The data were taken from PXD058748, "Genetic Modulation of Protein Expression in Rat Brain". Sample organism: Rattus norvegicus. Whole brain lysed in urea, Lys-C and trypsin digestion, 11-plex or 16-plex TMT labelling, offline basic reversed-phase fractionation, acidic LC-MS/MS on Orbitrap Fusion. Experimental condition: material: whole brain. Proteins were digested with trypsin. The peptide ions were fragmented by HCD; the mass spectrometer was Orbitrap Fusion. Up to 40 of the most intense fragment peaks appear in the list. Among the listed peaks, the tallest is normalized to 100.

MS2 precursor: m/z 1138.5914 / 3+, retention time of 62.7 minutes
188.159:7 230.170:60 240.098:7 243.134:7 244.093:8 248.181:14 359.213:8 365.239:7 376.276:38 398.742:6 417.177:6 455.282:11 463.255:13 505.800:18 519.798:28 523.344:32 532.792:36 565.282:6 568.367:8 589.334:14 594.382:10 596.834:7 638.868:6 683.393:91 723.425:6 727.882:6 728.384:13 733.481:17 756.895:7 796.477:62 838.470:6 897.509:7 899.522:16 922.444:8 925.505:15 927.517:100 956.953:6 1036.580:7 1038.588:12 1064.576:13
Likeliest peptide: (tmt)-GPALDLMHIVQADNPSISAEEC(cam)LEAFK(tmt)
Estimated probability: 90%
Calculated monoisotopic mass: 3412.7413 Da
Error: +3.3 ppm
Explained intensity: 69%
Cleavages seen: 12 of 26
Protein's organism: Rattus norvegicus
Order taken from the database: G1-A3, Q11-L23
Peak labels: 376.276 y1, 523.344 y2, 594.382 y3, 723.425 y4, 455.282 b3, 568.367 b4, 683.393 b5, 796.477 b6, 927.517 b7, 1064.576 b8, 532.792 b8²⁺, 589.334 b9²⁺, 638.868 b10²⁺, 899.522 a7, 1036.580 a8, 243.134 LE internal, 230.170 tag ion